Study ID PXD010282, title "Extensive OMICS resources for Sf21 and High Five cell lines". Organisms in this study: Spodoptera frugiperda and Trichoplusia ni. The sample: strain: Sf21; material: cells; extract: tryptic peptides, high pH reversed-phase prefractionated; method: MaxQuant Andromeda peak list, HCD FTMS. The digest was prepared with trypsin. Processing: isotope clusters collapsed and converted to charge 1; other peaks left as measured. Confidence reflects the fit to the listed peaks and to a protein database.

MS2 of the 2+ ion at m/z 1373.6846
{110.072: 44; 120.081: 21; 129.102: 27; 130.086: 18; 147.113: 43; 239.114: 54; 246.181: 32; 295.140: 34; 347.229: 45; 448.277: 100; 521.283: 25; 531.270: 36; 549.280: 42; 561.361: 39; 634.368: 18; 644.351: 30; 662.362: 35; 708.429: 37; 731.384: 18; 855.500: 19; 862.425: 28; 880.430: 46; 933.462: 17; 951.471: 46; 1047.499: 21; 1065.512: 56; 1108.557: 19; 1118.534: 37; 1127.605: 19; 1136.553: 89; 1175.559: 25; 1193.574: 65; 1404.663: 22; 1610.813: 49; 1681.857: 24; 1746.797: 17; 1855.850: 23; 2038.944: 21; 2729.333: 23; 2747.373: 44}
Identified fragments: 147.113 y1 +K | 246.181 y2 +V | 347.229 y3 +T | 448.277 y4 +T | 561.361 y5 +I | 708.429 y6 +F | 855.500 y7 +F | 1127.605 y10 +GSQ | 1610.813 y15 | 1681.857 y16 +A | 239.114 b2 +HT | 549.280 b6 | 662.362 b7 +L | 880.430 b9 +SM | 951.471 b10 +A | 1065.512 b11 +N | 1136.553 b12 +A | 1193.574 b13 +G | 1404.663 b15 +PN | 2038.944 b21 | 129.102 y1-H2O | 130.086 y1-NH3 | 531.270 b6-H2O | 644.351 b7-H2O | 731.384 b8-H2O | 862.425 b9-H2O | 933.462 b10-H2O | 1047.499 b11-H2O | 1118.534 b12-H2O | 1175.559 b13-H2O | 1746.797 b19-NH3 | 521.283 a6 | 634.368 a7 | 1108.557 a12 | 110.072 immonium H | 120.081 immonium F
Candidate sequences:
* HTGPGVLSMANAGPNTNGSQFFITTVK [99%]
Modified residues: none; Molecular formula: C120H188N34O38S; Theoretical neutral mass: 2745.3544 Da; Mass error: +0.1 ppm; Share of listed intensity explained: 91%; Backbone bonds with an ion: 17 of 26; Measured neutral mass: 2745.355 Da; Residues the ladder does not order: H1-T2, G3-V6, S8-M9, P14-N15, T16-N17, G18-Q20